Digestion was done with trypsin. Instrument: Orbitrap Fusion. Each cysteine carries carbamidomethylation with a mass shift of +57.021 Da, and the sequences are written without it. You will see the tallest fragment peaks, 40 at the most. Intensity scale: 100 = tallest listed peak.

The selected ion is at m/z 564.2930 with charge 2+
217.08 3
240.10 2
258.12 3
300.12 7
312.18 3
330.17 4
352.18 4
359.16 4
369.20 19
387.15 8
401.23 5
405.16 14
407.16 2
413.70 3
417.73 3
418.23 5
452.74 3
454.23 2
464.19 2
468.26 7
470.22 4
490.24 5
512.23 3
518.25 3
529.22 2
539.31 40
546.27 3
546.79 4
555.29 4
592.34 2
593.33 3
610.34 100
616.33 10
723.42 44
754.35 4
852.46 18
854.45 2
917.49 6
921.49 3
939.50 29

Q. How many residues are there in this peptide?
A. The peptide has 11 residues.

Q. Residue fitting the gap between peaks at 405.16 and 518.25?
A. It works out to 113.09, which fits leucine or isoleucine (L/I) (residue mass 113.08).

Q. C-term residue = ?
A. Arginine, written R.

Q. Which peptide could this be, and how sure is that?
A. {"STSEIAAVGHR": "very strong"}

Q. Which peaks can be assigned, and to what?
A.
ion	m/z
int. SE	217.08
y2	312.18
y3-NH3	352.18
y3	369.20
b4-H2O	387.15
b4	405.16
y8-H2O²⁺	417.73
y4	468.26
b5	518.25
y5	539.31
p-H2O²⁺	555.29
y6	610.34
y7	723.42
y8	852.46
y9-H2O	921.49
y9	939.50

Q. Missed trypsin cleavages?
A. No missed sites.

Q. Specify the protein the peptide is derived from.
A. Acetate kinase (ackA_1, A0AAC9CX15, Flavobacterium anhuiense), residues 80 to 90 (not unique: other genes encoding it, 1).